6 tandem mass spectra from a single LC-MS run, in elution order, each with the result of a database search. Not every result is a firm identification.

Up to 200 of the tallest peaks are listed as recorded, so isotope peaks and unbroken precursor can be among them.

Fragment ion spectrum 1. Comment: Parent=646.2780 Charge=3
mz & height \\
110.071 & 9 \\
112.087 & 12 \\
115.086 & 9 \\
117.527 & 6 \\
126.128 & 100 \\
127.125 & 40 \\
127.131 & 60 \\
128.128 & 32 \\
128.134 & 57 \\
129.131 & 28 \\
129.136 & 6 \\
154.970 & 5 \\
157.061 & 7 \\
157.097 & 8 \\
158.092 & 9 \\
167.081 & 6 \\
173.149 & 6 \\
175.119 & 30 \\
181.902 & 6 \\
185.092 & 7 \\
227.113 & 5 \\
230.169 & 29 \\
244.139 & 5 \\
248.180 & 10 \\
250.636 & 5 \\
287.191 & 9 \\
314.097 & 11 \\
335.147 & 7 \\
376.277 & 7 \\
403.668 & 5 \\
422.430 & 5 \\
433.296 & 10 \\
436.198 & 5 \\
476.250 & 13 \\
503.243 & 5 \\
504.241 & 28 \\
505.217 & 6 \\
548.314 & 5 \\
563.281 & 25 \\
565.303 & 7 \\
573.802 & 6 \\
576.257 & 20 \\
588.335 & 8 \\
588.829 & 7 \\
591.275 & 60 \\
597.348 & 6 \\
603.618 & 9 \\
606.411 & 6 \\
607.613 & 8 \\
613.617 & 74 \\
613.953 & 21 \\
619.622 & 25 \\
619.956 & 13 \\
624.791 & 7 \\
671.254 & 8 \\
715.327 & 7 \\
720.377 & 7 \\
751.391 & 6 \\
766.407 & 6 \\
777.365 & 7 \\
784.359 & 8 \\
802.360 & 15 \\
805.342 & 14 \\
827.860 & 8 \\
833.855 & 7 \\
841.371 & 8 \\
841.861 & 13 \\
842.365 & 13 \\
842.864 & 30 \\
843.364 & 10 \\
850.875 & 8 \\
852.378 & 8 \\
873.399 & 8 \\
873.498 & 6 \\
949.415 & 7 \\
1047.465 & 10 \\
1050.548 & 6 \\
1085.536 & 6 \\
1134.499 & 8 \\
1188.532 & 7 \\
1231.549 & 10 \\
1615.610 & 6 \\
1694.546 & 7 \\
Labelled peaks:
| m/z | ion |
|---|---|
| 175.12 | y(1) |
| 335.15 | y(2) |
| 436.20 | y(3) |
| 287.19 | b(1) |
| 504.24 | b(3) |
| 591.28 | b(4) |
| 949.42 | b(8) |
| 158.09 | y(1)-NH3 |
| 505.22 | y(4)-H3PO4 |
| 576.26 | y(5)-H3PO4 |
| 624.79 | y(12)-H3PO4++ |
| 476.25 | a(3) |
| 563.28 | a(4) |
| 613.62 | prec-H3PO4+++ |
| 112.09 | imm R-NH3 |
| 230.17 | cleaved tag |
| 126.13 | tag reporter |
| 127.13 | tag reporter |
| 127.13 | tag reporter |
| 128.13 | tag reporter |
| 128.13 | tag reporter |
| 129.13 | tag reporter |
| 129.14 | tag reporter |
| 613.95 | prec-H3PO4+++ iso1 |
Peptide call: (+229.16)-GGC(+57.02)SPSSSASRAS(+79.97)TC(+57.02)R (likely); else (+229.16)-GGC(+57.02)SPSSSAS(+79.97)RASTC(+57.02)R (long shot)
These differ only in where the modification sits.
Protein match: Gap junction beta-3 protein (GJB3, O75712)

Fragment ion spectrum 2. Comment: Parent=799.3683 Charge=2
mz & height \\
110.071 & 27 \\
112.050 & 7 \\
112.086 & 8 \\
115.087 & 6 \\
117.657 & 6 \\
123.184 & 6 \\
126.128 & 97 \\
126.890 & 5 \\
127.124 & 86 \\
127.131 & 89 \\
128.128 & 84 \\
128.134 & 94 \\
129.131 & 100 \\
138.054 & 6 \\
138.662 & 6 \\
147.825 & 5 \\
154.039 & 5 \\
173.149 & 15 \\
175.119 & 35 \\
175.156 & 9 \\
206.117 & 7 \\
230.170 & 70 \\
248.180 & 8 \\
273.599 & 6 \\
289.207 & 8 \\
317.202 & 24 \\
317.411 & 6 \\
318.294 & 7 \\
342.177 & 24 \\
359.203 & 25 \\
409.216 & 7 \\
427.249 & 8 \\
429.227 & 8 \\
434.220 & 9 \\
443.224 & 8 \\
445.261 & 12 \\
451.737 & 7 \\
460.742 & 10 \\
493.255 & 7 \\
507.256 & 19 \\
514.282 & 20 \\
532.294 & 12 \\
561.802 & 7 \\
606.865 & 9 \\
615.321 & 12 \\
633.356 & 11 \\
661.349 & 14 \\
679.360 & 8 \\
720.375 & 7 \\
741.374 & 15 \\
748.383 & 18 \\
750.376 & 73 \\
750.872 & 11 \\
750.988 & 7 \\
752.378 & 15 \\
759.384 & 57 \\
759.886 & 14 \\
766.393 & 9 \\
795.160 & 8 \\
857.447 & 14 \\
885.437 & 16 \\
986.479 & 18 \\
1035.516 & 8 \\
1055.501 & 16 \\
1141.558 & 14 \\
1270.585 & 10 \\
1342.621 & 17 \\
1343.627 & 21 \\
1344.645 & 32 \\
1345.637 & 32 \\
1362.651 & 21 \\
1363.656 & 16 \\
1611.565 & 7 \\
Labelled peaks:
| m/z | ion |
|---|---|
| 175.12 | y(1) |
| 359.20 | y(3) |
| 615.32 | y(5) |
| 752.38 | y(6) |
| 317.20 | b(1) |
| 445.26 | b(2) |
| 532.29 | b(3) |
| 679.36 | b(4) |
| 342.18 | y(3)-NH3 |
| 1055.50 | y(9)-H3PO4 |
| 427.25 | b(2)-H2O |
| 514.28 | b(3)-H2O |
| 661.35 | b(4)-H2O |
| 748.38 | b(5)-H3PO4 |
| 885.44 | b(6)-H3PO4 |
| 443.22 | b(6)-H3PO4++ |
| 507.26 | b(7)-H3PO4++ |
| 1141.56 | b(8)-H3PO4 |
| 289.21 | a(1) |
| 750.38 | prec-H3PO4++ |
| 110.07 | imm H |
| 112.09 | imm R-NH3 |
| 230.17 | cleaved tag |
| 126.13 | tag reporter |
| 127.12 | tag reporter |
| 127.13 | tag reporter |
| 128.13 | tag reporter |
| 128.13 | tag reporter |
| 129.13 | tag reporter |
| 750.87 | prec-H3PO4++ iso1 |
Peptide call: (+229.16)-SQSFS(+79.97)HQQPSR (very likely); else (+229.16)-SQS(+79.97)FSHQQPSR (long shot)
These differ only in where the modification sits.
PTMs: a TMT 6/10/11-plex tag on the N-terminus and phosphorylation on S5
Formula: C61[13C]4H102N20[15N]O24P
Theoretical neutral mass: 1596.7249 Da
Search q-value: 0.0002
Protein match: Trafficking protein particle complex subunit 14 (TRAPPC14, Q8WVR3)

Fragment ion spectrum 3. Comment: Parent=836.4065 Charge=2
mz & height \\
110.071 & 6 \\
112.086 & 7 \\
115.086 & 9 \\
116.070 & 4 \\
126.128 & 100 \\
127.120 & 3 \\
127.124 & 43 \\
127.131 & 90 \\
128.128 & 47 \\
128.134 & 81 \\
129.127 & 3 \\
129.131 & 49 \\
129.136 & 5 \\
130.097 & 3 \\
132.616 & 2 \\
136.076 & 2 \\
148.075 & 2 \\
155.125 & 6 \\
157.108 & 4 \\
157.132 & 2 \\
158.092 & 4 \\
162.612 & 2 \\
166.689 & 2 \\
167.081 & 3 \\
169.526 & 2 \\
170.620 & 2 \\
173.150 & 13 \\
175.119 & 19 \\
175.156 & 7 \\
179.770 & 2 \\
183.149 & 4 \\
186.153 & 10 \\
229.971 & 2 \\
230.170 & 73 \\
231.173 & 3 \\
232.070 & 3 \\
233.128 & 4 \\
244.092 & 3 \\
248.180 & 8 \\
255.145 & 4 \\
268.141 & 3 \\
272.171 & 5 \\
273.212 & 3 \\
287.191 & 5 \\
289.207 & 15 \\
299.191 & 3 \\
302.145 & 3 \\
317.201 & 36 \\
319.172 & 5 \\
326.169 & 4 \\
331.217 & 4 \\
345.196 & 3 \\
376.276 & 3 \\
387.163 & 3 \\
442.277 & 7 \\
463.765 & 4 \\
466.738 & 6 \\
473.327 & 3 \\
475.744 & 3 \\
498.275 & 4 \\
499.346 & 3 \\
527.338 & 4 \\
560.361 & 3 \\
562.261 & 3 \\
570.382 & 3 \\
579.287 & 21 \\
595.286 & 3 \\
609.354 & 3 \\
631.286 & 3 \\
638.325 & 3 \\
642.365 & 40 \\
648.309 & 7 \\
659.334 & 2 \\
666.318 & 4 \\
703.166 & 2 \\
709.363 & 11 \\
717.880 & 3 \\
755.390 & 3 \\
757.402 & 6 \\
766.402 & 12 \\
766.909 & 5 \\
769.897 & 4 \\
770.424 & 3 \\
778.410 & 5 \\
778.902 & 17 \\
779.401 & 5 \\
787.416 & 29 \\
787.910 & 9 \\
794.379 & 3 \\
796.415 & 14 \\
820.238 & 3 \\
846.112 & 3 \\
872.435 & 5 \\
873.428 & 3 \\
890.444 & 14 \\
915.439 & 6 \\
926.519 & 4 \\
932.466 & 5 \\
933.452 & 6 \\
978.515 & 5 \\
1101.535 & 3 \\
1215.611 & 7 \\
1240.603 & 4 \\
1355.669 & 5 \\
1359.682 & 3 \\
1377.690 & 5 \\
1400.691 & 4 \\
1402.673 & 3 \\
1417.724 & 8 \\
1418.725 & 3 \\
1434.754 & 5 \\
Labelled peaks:
| m/z | ion |
|---|---|
| 175.12 | y(1) |
| 319.17 | y(3) |
| 579.29 | y(5) |
| 317.20 | b(1) |
| 527.34 | b(3) |
| 642.37 | b(4) |
| 770.42 | b(5) |
| 926.52 | b(6) |
| 463.77 | b(6)++ |
| 157.11 | y(1)-H2O |
| 158.09 | y(1)-NH3 |
| 302.15 | y(3)-NH3 |
| 562.26 | y(5)-NH3 |
| 648.31 | y(6)-H3PO4 |
| 932.47 | y(8)-H3PO4 |
| 466.74 | y(8)-H3PO4++ |
| 498.28 | b(7)-H3PO4++ |
| 289.21 | a(1) |
| 499.35 | a(3) |
| 787.42 | prec-H3PO4++ |
| 326.17 | internal PLD |
| 112.09 | imm R-NH3 |
| 136.08 | imm Y |
| 230.17 | cleaved tag |
| 126.13 | tag reporter |
| 127.12 | tag reporter |
| 127.12 | tag reporter |
| 127.13 | tag reporter |
| 128.13 | tag reporter |
| 128.13 | tag reporter |
| 129.13 | tag reporter |
| 129.13 | tag reporter |
| 129.14 | tag reporter |
| 231.17 | cleaved tag iso1 |
Peptide call: (+229.16)-SPLDQRS(+79.97)PYGSR (near certain)
PTMs: a TMT 6/10/11-plex tag on the N-terminus and phosphorylation on S7
Formula: C65[13C]4H112N20[15N]O25P
Theoretical neutral mass: 1670.7980 Da
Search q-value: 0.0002
Protein match: Chromodomain-helicase-DNA-binding protein 1 (CHD1, O14646)

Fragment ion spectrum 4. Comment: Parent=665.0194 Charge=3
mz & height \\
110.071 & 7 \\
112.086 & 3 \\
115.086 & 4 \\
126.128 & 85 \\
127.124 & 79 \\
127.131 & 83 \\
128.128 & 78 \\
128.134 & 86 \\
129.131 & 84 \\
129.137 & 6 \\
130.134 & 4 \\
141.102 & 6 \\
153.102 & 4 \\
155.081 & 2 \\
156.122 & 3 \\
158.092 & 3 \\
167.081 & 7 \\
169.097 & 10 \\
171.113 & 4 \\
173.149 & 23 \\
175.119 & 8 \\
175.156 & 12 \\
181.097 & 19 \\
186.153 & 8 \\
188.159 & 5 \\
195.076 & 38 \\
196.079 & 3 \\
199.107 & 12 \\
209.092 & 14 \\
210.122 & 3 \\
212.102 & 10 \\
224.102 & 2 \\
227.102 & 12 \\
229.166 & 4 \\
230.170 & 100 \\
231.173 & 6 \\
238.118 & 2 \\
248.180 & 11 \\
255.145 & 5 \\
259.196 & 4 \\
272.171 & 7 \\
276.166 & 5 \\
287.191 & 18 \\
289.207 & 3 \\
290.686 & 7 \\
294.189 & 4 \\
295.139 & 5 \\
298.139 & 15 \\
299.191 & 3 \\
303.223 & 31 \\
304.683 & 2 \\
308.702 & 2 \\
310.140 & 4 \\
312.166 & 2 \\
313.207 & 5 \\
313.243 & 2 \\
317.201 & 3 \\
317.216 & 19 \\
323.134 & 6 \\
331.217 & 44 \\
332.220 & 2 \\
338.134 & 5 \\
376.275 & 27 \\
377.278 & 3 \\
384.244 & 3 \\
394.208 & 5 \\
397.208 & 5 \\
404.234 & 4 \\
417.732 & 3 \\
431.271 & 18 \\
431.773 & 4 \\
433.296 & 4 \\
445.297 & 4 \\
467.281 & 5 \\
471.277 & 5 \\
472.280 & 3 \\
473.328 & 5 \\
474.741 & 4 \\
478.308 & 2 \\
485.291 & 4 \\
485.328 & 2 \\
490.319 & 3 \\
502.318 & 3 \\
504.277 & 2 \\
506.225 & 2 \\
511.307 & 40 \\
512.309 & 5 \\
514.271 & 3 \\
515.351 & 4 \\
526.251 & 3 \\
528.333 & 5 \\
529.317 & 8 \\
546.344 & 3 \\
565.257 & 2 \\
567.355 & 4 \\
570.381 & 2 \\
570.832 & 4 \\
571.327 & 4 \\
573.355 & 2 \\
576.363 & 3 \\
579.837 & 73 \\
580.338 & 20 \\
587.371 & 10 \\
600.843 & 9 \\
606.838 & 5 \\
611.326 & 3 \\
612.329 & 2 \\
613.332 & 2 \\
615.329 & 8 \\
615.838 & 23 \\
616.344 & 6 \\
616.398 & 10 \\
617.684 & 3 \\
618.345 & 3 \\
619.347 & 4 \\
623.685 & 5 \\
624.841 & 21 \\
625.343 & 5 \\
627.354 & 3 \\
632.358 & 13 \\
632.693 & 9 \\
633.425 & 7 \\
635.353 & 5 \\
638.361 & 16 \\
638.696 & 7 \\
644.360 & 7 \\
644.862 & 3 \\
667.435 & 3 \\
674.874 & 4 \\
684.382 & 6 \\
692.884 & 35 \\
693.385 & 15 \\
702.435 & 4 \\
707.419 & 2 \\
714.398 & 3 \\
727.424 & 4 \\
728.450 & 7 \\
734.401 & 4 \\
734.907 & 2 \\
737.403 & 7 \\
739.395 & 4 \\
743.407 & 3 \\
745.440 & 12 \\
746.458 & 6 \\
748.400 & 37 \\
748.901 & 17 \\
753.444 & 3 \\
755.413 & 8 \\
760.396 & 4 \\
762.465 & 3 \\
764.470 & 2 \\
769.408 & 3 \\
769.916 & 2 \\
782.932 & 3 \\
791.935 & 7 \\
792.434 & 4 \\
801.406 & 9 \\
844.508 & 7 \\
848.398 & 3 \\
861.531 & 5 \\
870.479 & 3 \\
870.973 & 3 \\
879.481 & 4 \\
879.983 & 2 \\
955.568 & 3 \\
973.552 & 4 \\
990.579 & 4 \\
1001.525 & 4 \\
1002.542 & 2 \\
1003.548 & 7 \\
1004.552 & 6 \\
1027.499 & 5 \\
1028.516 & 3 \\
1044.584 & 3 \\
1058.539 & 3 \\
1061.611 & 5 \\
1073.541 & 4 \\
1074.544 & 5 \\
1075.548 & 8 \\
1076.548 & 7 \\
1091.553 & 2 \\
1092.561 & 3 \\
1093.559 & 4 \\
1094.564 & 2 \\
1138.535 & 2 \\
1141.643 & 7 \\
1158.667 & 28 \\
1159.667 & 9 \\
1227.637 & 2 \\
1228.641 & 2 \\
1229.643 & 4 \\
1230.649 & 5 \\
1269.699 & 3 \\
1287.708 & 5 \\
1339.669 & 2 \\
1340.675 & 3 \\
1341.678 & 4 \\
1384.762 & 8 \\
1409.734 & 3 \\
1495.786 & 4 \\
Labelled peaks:
| m/z | ion |
|---|---|
| 376.28 | y(1) |
| 633.43 | y(3) |
| 317.22 | y(3)++ |
| 762.47 | y(4) |
| 861.53 | y(5) |
| 431.27 | y(5)++ |
| 990.58 | y(6) |
| 1061.61 | y(7) |
| 1158.67 | y(8) |
| 579.84 | y(8)++ |
| 1287.71 | y(9) |
| 644.36 | y(9)++ |
| 1384.76 | y(10) |
| 692.88 | y(10)++ |
| 331.22 | b(1) |
| 515.35 | y(2)-NH3 |
| 616.40 | y(3)-NH3 |
| 308.70 | y(3)-NH3++ |
| 745.44 | y(4)-NH3 |
| 844.51 | y(5)-NH3 |
| 973.55 | y(6)-NH3 |
| 1044.58 | y(7)-NH3 |
| 1141.64 | y(8)-NH3 |
| 570.83 | y(8)-H2O++ |
| 571.33 | y(8)-NH3++ |
| 1269.70 | y(9)-H2O |
| 635.35 | y(9)-H2O++ |
| 734.40 | y(11)-H3PO4++ |
| 782.93 | y(12)-H3PO4++ |
| 511.31 | b(3)-H3PO4 |
| 737.40 | b(5)-H3PO4 |
| 760.40 | b(12)-H3PO4++ |
| 303.22 | a(1) |
| 632.36 | prec-H3PO4+++ |
| 298.14 | internal EPA |
| 397.21 | internal PAEV |
| 526.25 | internal PAEVE |
| 112.09 | imm R-NH3 |
| 230.17 | cleaved tag |
| 126.13 | tag reporter |
| 127.12 | tag reporter |
| 127.13 | tag reporter |
| 128.13 | tag reporter |
| 128.13 | tag reporter |
| 129.13 | tag reporter |
| 129.14 | tag reporter |
| 130.13 | tag reporter |
| 231.17 | cleaved tag iso1 |
| 332.22 | b(1) iso1 |
| 377.28 | y(1) iso1 |
| 431.77 | y(5)++ iso1 |
| 512.31 | b(3)-H3PO4 iso1 |
| 580.34 | y(8)++ iso1 |
| 632.69 | prec-H3PO4+++ iso1 |
| 644.86 | y(9)++ iso1 |
| 693.39 | y(10)++ iso1 |
| 734.91 | y(11)-H3PO4++ iso1 |
| 1159.67 | y(8) iso1 |
Peptide call: (+229.16)-TPT(+79.97)PEPAEVETRK(+229.16) (near certain)
PTMs: a TMT 6/10/11-plex tag on the N-terminus, phosphorylation on T3 and a TMT 6/10/11-plex tag on K13
Formula: C78[13C]8H144N19[15N]2O30P
Theoretical neutral mass: 1992.0335 Da
Protein match: Nuclear receptor-binding protein (NRBP1, Q9UHY1)

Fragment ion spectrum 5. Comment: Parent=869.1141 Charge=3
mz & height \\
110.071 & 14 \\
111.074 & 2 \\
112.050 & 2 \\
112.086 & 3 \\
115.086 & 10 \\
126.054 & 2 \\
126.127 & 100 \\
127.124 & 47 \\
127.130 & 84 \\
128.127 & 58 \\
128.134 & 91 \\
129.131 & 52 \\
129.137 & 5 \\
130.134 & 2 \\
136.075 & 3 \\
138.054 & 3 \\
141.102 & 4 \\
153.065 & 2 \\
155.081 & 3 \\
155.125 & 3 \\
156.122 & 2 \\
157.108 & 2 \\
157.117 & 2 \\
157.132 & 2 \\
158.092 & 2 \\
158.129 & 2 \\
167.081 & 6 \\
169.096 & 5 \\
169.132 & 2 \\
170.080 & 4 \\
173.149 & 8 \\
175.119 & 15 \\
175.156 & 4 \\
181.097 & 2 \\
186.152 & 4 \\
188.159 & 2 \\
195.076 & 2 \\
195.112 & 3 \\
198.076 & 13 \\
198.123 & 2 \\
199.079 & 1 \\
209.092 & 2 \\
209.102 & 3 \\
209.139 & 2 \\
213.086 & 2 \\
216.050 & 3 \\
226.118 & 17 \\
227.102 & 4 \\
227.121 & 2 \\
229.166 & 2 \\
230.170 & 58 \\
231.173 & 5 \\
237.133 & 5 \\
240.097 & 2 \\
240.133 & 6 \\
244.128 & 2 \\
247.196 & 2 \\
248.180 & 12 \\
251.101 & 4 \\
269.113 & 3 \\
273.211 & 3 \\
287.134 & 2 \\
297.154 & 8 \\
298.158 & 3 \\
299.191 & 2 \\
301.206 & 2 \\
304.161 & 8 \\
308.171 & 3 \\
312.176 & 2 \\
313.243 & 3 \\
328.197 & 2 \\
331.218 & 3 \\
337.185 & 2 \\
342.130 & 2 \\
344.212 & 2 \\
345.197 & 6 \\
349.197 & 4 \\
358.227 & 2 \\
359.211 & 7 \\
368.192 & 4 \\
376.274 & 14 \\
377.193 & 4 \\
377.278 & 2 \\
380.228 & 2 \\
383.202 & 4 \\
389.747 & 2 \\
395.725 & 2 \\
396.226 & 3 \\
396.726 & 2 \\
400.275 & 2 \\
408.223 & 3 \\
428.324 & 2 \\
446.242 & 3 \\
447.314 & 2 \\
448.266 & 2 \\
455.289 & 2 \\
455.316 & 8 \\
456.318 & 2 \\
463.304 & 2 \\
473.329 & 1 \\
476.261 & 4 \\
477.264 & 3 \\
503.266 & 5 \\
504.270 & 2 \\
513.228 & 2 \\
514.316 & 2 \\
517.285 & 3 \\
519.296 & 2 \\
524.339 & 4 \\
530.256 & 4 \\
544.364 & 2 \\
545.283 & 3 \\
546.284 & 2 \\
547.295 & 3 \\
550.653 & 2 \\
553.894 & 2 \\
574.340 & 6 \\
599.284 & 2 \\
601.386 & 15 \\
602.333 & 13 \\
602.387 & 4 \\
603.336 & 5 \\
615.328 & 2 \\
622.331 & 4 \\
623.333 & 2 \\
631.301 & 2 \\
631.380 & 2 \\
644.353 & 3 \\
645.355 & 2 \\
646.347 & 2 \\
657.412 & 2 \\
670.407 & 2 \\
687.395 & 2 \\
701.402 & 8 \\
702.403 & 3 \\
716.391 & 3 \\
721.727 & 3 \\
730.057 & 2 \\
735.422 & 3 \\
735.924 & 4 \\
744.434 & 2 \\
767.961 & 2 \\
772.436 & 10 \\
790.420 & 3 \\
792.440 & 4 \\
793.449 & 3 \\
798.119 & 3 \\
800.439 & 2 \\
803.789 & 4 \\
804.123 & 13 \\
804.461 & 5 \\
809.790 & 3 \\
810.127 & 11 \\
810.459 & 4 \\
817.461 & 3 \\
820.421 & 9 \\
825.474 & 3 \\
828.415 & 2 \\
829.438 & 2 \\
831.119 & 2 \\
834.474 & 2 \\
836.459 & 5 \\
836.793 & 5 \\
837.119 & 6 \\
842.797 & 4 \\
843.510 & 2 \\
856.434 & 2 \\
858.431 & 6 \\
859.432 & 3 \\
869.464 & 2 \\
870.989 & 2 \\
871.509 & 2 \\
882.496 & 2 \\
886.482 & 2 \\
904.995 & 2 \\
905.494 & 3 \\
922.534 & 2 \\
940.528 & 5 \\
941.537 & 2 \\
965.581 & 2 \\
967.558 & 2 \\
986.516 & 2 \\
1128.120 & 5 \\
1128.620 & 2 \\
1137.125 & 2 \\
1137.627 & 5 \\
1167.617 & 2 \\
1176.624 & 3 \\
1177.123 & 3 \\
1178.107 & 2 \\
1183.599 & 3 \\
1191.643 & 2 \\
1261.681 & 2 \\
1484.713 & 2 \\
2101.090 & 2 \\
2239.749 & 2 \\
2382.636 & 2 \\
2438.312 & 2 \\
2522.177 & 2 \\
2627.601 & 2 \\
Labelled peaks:
| m/z | ion |
|---|---|
| 376.27 | y(1) |
| 601.39 | y(3) |
| 817.46 | y(5) |
| 359.21 | b(1) |
| 446.24 | b(2) |
| 503.27 | b(3) |
| 602.33 | b(4) |
| 701.40 | b(5) |
| 772.44 | b(6) |
| 871.51 | b(7) |
| 670.41 | y(4)-H2O |
| 800.44 | y(5)-NH3 |
| 886.48 | y(6)-H3PO4 |
| 735.42 | y(9)-H3PO4++ |
| 940.53 | b(8)-H3PO4 |
| 331.22 | a(1) |
| 574.34 | a(4) |
| 843.51 | a(7) |
| 230.17 | cleaved tag |
| 126.13 | tag reporter |
| 127.12 | tag reporter |
| 127.13 | tag reporter |
| 128.13 | tag reporter |
| 128.13 | tag reporter |
| 129.13 | tag reporter |
| 129.14 | tag reporter |
| 130.13 | tag reporter |
| 231.17 | cleaved tag iso1 |
| 377.28 | y(1) iso1 |
| 504.27 | b(3) iso1 |
| 602.39 | y(3) iso1 |
| 603.34 | b(4) iso1 |
| 702.40 | b(5) iso1 |
| 735.92 | y(9)-H3PO4++ iso1 |
| 941.54 | b(8)-H3PO4 iso1 |
Peptide call: (+229.16)-ESGVVAVS(+79.97)PEK(+229.16)S(+79.97)ESPQK(+229.16) (toss-up); else (+229.16)-ESGVVAVS(+79.97)PEK(+229.16)SES(+79.97)PQK(+229.16) (long shot)
These differ only in where the modification sits.
Protein match: Msx2-interacting protein (SPEN, Q96T58)

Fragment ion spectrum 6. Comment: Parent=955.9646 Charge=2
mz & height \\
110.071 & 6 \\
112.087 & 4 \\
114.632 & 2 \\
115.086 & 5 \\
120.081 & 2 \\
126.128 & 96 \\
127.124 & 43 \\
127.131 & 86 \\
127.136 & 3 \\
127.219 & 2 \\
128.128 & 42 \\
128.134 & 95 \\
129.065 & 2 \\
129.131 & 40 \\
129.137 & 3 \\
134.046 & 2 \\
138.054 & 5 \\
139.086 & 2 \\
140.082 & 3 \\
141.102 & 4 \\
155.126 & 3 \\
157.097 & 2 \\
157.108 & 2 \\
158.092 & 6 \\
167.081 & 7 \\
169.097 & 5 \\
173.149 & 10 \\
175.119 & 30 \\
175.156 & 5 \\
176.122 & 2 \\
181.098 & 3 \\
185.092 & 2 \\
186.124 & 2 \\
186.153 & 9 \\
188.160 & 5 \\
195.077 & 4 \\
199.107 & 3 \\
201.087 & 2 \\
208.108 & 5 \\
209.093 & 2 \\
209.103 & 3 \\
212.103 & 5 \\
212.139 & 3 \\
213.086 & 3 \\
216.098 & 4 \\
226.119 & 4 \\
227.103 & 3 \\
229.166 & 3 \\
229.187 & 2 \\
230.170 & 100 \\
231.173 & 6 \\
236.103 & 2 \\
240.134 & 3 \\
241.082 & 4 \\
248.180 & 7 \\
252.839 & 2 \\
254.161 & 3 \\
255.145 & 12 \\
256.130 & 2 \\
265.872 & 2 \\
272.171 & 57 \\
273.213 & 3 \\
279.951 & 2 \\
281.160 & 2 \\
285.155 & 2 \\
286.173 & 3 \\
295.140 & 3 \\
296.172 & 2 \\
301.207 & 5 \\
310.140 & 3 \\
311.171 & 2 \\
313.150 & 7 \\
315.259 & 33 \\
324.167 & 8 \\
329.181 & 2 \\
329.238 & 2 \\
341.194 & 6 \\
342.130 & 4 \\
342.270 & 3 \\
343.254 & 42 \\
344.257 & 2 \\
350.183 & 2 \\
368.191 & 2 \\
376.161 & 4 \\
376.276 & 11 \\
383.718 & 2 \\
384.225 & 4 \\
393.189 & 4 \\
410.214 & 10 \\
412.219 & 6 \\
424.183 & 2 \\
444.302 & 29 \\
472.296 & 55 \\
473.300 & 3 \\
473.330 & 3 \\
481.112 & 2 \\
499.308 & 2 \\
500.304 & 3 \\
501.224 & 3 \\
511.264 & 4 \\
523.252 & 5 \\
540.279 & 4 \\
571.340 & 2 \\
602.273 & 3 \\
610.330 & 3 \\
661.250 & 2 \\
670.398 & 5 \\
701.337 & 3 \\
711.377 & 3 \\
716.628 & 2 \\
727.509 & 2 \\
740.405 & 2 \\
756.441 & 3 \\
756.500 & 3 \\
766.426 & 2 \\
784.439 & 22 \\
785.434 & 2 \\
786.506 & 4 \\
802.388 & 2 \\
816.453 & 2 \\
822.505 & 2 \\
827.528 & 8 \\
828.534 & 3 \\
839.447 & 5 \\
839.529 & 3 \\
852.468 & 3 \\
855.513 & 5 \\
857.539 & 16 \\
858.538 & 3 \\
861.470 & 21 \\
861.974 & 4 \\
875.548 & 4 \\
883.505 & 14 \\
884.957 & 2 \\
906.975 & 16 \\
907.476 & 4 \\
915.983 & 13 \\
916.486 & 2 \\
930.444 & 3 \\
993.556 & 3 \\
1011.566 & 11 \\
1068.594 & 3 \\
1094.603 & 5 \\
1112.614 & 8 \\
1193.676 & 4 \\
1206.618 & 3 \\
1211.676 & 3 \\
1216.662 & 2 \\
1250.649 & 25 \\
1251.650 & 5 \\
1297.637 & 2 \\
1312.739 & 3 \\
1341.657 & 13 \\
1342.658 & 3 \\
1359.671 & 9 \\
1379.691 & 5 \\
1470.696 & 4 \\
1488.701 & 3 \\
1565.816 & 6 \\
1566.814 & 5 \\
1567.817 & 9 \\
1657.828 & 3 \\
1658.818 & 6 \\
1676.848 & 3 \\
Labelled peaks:
| m/z | ion |
|---|---|
| 175.12 | y(1) |
| 272.17 | y(2) |
| 343.25 | b(1) |
| 472.30 | b(2) |
| 670.40 | b(4) |
| 784.44 | b(5) |
| 883.51 | b(6) |
| 1011.57 | b(7) |
| 1112.61 | b(8) |
| 1211.68 | b(9) |
| 1312.74 | b(10) |
| 157.11 | y(1)-H2O |
| 158.09 | y(1)-NH3 |
| 254.16 | y(2)-H2O |
| 255.15 | y(2)-NH3 |
| 341.19 | y(3)-H3PO4 |
| 501.22 | y(4)-H3PO4 |
| 602.27 | y(5)-H3PO4 |
| 701.34 | y(6)-H3PO4 |
| 802.39 | y(7)-H3PO4 |
| 930.44 | y(8)-H3PO4 |
| 1341.66 | y(12)-H3PO4 |
| 1470.70 | y(13)-H3PO4 |
| 766.43 | b(5)-H2O |
| 993.56 | b(7)-H2O |
| 1094.60 | b(8)-H2O |
| 1193.68 | b(9)-H2O |
| 315.26 | a(1) |
| 444.30 | a(2) |
| 756.44 | a(5) |
| 855.51 | a(6) |
| 906.98 | prec-H3PO4++ |
| 181.10 | internal PT-H2O |
| 199.11 | internal PT |
| 209.09 | internal EP-H2O |
| 216.10 | internal TN |
| 227.10 | internal EP |
| 295.14 | internal PTN-H2O |
| 311.17 | internal VQT-H2O |
| 313.15 | internal PTN |
| 329.18 | internal VQT |
| 412.22 | internal PTNV |
| 540.28 | internal PTNVQ |
| 112.09 | imm R-NH3 |
| 230.17 | cleaved tag |
| 126.13 | tag reporter |
| 127.12 | tag reporter |
| 127.13 | tag reporter |
| 127.14 | tag reporter |
| 128.13 | tag reporter |
| 128.13 | tag reporter |
| 129.13 | tag reporter |
| 129.14 | tag reporter |
| 176.12 | y(1) iso1 |
| 231.17 | cleaved tag iso1 |
| 344.26 | b(1) iso1 |
| 473.30 | b(2) iso1 |
| 907.48 | prec-H3PO4++ iso1 |
| 1342.66 | y(12)-H3PO4 iso1 |
Peptide call: (+229.16)-LEPTNVQTVTC(+57.02)S(+79.97)PR (near certain)
PTMs: a TMT 6/10/11-plex tag on the N-terminus, carbamidomethylation on C11 and phosphorylation on S12
Formula: C74[13C]4H133N21[15N]O29PS
Theoretical neutral mass: 1909.9172 Da
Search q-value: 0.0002
Protein match: Cell division control protein 6 homolog (CDC6, Q99741)

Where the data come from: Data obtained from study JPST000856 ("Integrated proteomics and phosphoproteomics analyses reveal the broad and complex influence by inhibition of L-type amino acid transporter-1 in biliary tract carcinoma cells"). The sample was sourced from Homo sapiens. Experimental condition: strain: HuCCT1; material: biliary tract cancer cells; extract: IMAC phosphopeptide enrichment. The proteins had been digested by trypsin. The instrument used was Q Exactive.